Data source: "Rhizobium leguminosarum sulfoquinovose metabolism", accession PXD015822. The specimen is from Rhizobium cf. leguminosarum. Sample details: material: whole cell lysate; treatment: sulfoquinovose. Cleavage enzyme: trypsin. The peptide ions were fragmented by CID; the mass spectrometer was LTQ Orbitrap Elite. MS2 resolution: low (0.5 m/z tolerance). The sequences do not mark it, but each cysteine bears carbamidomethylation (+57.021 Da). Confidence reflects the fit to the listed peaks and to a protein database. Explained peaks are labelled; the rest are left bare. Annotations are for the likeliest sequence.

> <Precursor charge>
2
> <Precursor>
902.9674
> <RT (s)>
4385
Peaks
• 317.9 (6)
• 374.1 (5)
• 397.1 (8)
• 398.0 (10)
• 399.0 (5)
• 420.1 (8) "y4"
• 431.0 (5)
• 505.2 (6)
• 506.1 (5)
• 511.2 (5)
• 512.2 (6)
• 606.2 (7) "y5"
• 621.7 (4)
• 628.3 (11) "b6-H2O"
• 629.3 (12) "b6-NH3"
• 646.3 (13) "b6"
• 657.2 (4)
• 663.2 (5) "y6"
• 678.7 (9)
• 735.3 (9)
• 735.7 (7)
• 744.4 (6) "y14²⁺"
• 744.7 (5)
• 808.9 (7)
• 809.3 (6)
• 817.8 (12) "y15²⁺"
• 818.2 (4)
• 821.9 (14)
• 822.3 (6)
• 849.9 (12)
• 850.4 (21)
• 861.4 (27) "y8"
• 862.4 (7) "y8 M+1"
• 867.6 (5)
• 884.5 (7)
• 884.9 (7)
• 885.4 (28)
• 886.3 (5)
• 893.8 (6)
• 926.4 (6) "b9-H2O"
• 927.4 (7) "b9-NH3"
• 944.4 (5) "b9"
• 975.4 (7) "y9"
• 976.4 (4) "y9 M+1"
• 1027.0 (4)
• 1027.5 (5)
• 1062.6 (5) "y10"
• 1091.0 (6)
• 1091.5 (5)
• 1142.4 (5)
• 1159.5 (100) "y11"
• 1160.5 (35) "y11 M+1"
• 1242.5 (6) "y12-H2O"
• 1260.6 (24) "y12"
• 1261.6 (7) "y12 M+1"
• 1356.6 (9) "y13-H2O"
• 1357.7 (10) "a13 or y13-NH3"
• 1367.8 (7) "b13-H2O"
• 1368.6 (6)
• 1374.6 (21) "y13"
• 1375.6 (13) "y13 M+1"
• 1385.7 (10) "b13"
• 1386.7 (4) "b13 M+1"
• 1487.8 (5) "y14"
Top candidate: GIFINTPSNPTGWTATK (medium); GLFINTPSNPTGWTATK (very low)
Precursor neutral mass: 1803.920 Da